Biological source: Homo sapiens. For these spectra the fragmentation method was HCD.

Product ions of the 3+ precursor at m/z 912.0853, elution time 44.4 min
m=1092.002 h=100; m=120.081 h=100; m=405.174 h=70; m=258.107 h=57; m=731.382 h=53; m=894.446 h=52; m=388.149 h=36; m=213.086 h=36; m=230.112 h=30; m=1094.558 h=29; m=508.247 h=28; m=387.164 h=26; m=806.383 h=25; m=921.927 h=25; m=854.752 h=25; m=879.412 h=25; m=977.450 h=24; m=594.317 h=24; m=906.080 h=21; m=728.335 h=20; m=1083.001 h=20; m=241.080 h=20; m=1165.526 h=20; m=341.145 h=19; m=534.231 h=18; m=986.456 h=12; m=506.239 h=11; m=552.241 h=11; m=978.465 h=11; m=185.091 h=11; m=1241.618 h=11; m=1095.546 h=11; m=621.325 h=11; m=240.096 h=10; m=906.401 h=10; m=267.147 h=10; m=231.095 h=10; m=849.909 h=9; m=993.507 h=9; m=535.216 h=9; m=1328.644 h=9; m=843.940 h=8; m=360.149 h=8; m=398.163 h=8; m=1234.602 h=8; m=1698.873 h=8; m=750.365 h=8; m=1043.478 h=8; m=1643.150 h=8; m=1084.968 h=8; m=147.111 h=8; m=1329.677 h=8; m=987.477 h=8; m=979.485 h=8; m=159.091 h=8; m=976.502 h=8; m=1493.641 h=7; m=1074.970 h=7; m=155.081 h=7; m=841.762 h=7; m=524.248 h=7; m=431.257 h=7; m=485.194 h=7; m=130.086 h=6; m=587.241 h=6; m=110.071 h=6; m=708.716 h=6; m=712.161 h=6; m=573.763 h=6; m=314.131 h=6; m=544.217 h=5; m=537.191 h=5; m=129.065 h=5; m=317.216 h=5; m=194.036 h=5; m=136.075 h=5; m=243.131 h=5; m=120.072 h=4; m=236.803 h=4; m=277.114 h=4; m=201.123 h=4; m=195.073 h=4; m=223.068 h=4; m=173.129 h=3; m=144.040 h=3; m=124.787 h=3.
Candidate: QEFFPDQGSSGPESFTVYHYNGLK
Conf.: 99%
Elemental formula: C125H172N30O40; Theoretical neutral mass: 2733.2347 Da; Mass error: -0.2 ppm; Share of listed intensity explained: 76%; Backbone bonds with an ion: 17 of 23; Protein match: Ubiquitin carboxyl-terminal hydrolase MINDY-3 (MINDY3, Q9H8M7); Protein positions: 366-389; Protein's organism: Homo sapiens; Observed mass: 2733.234 Da
Interpreted peaks: y20^2 = 1092.002; imm(F) = 120.081; b3 = 405.174; b2 = 258.107; y6 = 731.382; y7 = 894.446; b3-NH3 = 388.149; int PD = 213.086; a2 = 230.112; y9 = 1094.558; b3-H2O = 387.164; y14^2 = 806.383; y17^2 = 921.927; y18-NH3^2 = 977.450; y5 = 594.317; precursor-H2O^3 = 906.080; y20-H2O^2 = 1083.001; b2-NH3 = 241.080; y21^2 = 1165.526; int PDQ = 341.145; b4-H2O = 534.231; b4 = 552.241; int PD-CO = 185.091; y10 = 1241.618; y10^2 = 621.325; b2-H2O = 240.096; precursor-NH3^3 = 906.401; y15^2 = 849.909; y8 = 993.507; b4-NH3 = 535.216; y11 = 1328.644; int QGSS = 360.149; int PDQG = 398.163; y19^2 = 1043.478; y1 = 147.111; y8-NH3 = 976.502; b14 = 1493.641; int GP = 155.081; a4 = 524.248; y4 = 431.257; int PDQGS = 485.194; y1-NH3 = 130.086; imm(H) = 110.071; int PES = 314.131; y3 = 317.216; imm(Y) = 136.075; int EF = 277.114; int TV = 201.123; int TV-CO = 173.129